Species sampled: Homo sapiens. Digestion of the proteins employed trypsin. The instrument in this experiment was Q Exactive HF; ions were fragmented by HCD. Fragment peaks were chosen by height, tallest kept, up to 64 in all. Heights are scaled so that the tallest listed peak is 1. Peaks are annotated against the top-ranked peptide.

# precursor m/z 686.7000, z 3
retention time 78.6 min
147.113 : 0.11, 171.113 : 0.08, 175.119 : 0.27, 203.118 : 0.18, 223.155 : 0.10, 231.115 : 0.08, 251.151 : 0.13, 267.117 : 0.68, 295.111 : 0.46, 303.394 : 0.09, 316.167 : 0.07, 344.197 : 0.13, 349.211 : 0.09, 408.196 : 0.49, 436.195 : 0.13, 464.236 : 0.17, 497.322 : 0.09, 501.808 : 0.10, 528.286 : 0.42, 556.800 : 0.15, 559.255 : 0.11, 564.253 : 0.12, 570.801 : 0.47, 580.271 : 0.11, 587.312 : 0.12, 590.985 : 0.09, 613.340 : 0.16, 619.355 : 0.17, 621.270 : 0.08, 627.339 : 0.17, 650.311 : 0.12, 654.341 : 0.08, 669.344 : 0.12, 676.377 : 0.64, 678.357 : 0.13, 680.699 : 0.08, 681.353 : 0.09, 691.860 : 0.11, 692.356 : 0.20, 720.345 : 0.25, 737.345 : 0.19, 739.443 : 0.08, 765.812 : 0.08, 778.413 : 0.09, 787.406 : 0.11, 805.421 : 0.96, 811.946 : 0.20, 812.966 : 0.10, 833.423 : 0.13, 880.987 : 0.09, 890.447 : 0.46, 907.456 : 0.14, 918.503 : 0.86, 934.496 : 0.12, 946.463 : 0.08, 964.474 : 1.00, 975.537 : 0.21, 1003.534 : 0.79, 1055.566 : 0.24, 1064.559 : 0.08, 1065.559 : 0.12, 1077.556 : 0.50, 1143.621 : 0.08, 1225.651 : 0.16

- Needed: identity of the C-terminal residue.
  R, that is, arginine.

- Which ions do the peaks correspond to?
  805.42 (y7), 918.50 (y8), 1003.53 (b12), 676.38 (y6), 408.20 (a5), 570.80 (b13 2+), 890.45 (b11), 528.29 (y9 2+), 175.12 (y1), 720.35 (b9), 1055.57 (y9), 975.54 (a12), 811.95 (y16 2+), 627.34 (b14 2+), 619.36 (y5), 613.34 (y11 2+), 1225.65 (y11), 251.15 (internal-LH), 833.42 (b10), 436.20 (b5), 564.25 (b7), 787.41 (y7-H2O), 691.86 (b15 2+), 223.16 (internal-LH-CO), 680.70 (p-H2O 3+), 171.11 (internal-LG), 621.27 (b8)

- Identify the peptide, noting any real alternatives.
  SGGPHGAGVLGLHLEGPFISR [very strong]

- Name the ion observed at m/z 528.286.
  The peak at m/z 528.286 comes from y9 2+, that is, the last 9 residues (HLEGPFISR), charge 2+.

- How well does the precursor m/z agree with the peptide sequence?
  Since the calculated m/z is 686.7008, the error works out to -1.2 ppm.